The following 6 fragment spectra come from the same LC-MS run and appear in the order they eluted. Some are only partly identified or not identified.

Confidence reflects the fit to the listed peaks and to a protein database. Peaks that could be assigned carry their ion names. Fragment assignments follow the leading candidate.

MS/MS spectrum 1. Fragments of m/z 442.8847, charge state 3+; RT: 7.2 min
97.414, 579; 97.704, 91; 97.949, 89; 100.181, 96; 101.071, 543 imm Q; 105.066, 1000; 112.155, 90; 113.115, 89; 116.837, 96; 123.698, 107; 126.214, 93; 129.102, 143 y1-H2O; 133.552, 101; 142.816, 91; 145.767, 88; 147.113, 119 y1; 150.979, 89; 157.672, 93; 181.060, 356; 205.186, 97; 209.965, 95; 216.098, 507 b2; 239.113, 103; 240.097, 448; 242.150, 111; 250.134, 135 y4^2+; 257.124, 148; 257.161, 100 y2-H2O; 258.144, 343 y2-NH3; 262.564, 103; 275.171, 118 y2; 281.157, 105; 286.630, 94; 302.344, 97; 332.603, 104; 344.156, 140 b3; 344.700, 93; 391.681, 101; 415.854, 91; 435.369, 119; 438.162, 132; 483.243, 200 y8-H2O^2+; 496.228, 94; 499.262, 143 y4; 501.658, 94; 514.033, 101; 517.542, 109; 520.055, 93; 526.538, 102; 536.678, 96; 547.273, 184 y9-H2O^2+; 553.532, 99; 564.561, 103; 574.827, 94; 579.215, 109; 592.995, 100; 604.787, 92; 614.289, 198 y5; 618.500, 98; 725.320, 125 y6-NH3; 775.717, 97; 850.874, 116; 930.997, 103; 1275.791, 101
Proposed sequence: SQQQLQDSHQK (confidence 99%)

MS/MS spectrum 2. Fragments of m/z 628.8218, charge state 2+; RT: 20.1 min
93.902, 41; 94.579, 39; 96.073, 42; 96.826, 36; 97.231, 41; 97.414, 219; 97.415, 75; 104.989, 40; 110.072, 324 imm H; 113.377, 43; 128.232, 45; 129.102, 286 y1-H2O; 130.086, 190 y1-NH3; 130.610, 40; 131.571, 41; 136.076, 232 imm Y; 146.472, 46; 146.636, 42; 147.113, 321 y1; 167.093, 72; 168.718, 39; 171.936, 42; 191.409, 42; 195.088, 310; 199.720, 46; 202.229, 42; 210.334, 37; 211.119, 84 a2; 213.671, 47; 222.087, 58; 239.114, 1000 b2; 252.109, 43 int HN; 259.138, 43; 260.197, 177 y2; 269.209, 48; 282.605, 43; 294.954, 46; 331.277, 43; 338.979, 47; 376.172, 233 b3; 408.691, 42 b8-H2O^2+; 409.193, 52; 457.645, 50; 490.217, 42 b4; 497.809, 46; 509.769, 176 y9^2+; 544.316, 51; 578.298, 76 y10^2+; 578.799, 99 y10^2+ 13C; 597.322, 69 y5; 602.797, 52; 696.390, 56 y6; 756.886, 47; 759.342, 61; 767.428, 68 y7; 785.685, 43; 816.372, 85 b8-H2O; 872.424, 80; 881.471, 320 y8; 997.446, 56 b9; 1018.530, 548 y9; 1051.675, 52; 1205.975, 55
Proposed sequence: THHNAVSSYIK (confidence 99%)

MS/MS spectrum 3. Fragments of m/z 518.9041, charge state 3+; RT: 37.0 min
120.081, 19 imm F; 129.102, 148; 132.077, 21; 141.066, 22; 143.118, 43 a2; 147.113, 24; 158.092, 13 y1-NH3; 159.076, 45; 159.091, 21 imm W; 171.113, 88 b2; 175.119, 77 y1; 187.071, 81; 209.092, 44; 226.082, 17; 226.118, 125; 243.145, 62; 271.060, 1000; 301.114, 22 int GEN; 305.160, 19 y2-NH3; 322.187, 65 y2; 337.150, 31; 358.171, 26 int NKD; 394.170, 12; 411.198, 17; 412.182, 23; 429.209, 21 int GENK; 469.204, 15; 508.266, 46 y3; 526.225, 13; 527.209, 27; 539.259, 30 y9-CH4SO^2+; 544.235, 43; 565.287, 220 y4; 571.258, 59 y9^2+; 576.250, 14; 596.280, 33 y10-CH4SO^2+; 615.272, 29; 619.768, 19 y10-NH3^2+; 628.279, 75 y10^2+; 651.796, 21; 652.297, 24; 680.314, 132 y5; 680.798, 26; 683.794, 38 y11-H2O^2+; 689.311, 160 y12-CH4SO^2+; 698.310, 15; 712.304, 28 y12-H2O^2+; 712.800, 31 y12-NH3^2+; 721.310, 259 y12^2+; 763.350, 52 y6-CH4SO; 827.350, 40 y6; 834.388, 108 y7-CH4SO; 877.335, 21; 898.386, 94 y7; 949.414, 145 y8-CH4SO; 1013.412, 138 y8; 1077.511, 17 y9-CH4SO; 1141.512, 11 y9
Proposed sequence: IGENKDAM(+15.99)DGWFR (confidence 99%)

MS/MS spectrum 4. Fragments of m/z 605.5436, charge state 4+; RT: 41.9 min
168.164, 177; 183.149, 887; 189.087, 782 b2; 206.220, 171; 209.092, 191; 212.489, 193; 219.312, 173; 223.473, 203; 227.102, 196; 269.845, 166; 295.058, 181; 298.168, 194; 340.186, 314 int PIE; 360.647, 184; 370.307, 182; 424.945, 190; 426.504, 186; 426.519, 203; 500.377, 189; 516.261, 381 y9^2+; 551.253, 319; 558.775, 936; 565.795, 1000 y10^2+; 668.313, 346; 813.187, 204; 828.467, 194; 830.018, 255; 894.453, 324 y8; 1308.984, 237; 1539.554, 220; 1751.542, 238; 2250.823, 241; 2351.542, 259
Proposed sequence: STPIEFHSFQDVHDLYEGGIK (confidence 60%) or something else (confidence 40%)

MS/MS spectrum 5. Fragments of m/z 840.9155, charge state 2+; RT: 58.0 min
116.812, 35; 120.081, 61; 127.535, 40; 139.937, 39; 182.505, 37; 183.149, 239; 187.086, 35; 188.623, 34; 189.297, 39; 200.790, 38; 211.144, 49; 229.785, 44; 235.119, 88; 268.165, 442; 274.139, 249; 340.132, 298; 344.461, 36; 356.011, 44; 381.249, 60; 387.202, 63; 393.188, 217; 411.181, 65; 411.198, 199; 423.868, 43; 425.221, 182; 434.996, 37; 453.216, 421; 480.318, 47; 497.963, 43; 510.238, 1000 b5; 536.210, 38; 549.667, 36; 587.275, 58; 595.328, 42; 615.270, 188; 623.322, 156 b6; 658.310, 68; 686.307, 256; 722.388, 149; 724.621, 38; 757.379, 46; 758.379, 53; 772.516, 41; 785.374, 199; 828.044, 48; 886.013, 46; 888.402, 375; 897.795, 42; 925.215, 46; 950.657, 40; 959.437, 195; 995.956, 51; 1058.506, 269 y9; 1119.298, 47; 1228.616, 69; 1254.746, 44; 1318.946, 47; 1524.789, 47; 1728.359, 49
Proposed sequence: GVTHDLYSSKM(+15.99)LGEK (confidence 60%) or something else (confidence 40%)

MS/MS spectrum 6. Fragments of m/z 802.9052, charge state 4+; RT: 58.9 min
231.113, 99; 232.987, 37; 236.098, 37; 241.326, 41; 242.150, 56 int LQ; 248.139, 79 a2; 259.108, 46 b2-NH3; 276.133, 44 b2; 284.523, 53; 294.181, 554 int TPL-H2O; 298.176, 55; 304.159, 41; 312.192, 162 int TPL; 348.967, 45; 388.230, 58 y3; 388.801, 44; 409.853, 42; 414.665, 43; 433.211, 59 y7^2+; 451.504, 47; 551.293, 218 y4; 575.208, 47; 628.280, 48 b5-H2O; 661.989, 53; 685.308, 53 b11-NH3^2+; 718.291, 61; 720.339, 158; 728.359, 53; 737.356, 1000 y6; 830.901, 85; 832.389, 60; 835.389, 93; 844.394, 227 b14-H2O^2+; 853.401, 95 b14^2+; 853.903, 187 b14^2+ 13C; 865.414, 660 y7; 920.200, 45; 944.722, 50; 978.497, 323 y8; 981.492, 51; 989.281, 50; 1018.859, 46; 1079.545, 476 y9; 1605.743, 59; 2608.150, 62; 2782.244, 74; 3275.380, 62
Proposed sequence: QFQNQDIFHDLAFTPLTITLQGEYNVR (confidence 90%)

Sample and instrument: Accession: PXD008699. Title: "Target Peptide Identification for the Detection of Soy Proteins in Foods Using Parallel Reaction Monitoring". This sample is of Glycine max origin. The study sought target peptides for detecting soy protein in foods such as a cookie matrix using parallel reaction monitoring. Soy ingredients were extracted and digested and analysed by data-dependent discovery LC-MS/MS to find candidate peptides. Soy ingredients extracted in 50 mM Tris-HCl pH 8.6 with 6 M urea, 20 mM DTT, 1% PVPP; in-solution trypsin digestion, C18 spin column cleanup; LC-MS/MS top 10 data-dependent acquisition on Q Exactive Plus Orbitrap. Recorded for this sample: material: seed (soy ingredient); extract: Tris-HCl urea DTT PVPP buffer, tryptic digest. Cleaved with trypsin. These are HCD spectra.